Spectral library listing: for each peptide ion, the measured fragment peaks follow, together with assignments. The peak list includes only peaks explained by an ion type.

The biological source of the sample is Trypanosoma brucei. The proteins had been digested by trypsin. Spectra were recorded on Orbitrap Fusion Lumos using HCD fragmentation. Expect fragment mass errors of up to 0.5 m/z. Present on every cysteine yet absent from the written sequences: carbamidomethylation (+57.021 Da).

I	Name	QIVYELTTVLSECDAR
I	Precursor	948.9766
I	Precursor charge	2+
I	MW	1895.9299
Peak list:
> picco 175.1: 217 "y1"
> picco 214.2: 999 "a2"
> picco 224.2: 280 "b2-18"
> picco 242.1: 746 "b2"
> picco 246.2: 653 "y2"
> picco 323.2: 311 "b3-18"
> picco 341.3: 536 "b3"
> picco 487.3: 190 "b4-17"
> picco 521.3: 234 "y4"
> picco 616.3: 252 "b5-17"
> picco 650.3: 205 "y5"
> picco 737.4: 547 "y6"
> picco 738.3: 228 "y6 M+1"
> picco 850.5: 809 "y7"
> picco 851.4: 355 "y7 M+1"
> picco 931.5: 239 "b8-17 or y8-18"
> picco 1050.5: 709 "y9"
> picco 1051.5: 352 "y9 M+1"
> picco 1151.6: 993 "y10"
> picco 1152.6: 578 "y10 M+1"
> picco 1264.7: 758 "y11"
> picco 1265.7: 486 "y11 M+1"
> picco 1393.8: 497 "y12"
> picco 1394.8: 377 "y12 M+1"
> picco 1556.8: 800 "y13"
> picco 1557.8: 812 "y13 M+1"
> picco 1655.9: 470 "y14"
> picco 1656.8: 505 "y14 M+1"
Chance of being right: 99%